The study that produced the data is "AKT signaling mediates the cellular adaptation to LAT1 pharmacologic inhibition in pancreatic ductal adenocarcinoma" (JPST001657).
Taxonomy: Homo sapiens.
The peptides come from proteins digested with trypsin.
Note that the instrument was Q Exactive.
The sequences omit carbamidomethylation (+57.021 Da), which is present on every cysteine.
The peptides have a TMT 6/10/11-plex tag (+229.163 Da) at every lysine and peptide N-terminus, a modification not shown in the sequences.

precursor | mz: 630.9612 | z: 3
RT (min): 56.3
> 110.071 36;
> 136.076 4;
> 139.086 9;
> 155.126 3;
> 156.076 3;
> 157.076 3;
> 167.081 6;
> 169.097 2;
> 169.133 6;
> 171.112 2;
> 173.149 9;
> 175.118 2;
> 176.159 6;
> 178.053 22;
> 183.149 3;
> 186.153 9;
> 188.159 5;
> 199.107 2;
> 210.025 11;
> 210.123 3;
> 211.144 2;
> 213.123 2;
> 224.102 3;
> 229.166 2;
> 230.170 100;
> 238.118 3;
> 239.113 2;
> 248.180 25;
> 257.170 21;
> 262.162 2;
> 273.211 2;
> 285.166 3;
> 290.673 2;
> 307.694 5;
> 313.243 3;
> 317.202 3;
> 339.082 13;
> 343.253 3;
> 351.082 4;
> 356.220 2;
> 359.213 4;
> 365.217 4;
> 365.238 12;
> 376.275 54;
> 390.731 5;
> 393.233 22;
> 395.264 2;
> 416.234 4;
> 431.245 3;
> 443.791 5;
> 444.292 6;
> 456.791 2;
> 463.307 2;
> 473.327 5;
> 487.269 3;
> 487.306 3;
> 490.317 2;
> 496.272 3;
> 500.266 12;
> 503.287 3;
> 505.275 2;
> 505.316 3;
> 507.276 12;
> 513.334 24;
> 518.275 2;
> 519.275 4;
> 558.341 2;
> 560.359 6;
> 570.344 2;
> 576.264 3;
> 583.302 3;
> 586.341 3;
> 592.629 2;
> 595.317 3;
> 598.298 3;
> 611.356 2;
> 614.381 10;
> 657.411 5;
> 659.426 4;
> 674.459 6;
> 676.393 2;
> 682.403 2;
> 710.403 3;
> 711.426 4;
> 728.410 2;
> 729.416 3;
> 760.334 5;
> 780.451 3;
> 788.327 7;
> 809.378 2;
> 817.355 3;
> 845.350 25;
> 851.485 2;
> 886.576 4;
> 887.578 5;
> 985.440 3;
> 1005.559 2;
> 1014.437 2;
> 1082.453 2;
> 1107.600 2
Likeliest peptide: S(+79.97)QS(+79.97)PM(+15.99)FPPTHK
Confidence in the match: 90%
Modifications: phosphorylation on S1, phosphorylation on S3 and oxidation on M5
Formula: C72[13C]8H127N17[15N]2O27P2S
Monoisotopic mass: 1889.8554 Da
Precursor mass error: +3.4 ppm
Backbone bonds with an ion: 4 of 10
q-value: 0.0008
Residues the ladder does not order: S1-P7
Peak assignments: Imm-H (110.071), cleaved tag (230.170), y2^2 (257.170), y3^2 (307.694), y4^2 (356.220), y1 (376.275), y2 (513.334), parent-H3PO4^3 (598.298), y3 (614.381), y4 (711.426), b7-H3PO4 (1082.453)